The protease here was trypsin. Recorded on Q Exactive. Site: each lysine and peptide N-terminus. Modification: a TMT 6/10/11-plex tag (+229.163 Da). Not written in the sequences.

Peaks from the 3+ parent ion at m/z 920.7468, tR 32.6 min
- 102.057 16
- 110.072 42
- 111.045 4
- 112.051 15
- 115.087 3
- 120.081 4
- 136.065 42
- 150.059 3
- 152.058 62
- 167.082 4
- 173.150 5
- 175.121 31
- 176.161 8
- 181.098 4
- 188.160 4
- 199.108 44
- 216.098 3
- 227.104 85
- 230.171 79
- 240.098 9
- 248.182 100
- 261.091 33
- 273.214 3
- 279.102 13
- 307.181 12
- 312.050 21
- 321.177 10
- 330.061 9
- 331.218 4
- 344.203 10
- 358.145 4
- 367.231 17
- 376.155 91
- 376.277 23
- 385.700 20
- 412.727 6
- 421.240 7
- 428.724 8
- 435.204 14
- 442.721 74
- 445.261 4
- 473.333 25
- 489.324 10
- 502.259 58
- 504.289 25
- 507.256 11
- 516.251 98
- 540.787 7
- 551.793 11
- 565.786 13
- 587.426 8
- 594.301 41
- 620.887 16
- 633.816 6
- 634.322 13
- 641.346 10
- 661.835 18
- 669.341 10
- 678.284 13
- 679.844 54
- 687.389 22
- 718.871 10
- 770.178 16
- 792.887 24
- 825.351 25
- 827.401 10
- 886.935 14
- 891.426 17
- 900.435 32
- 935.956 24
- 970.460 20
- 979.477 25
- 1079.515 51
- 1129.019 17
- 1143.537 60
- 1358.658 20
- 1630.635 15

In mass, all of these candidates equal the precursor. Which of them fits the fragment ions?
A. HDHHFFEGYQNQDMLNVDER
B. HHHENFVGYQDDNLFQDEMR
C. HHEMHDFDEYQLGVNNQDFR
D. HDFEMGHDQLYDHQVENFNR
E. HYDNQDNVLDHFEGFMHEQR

HHHENFVGYQDDNLFQDEMR, labeled B. Matching b and y ions: 2 for A, 13 for B, 3 for C, 2 for D and 2 for E.

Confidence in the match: 0.99
Ions assigned: b6^2+ (516.251) | cleaved tag (230.171) | b5^2+ (442.721) | imm. H (110.072) | b8^2+ (594.301) | y1 (175.121) | y6 (825.351) | b2 (504.289) | b4^2+ (385.700) | b1 (367.231) | imm. E (102.057) | y3 (435.204) | y5 (678.284) | b7^2+ (565.786) | b6-H2O^2+ (507.256) | b3 (641.346) | b3^2+ (321.177) | imm. F (120.081)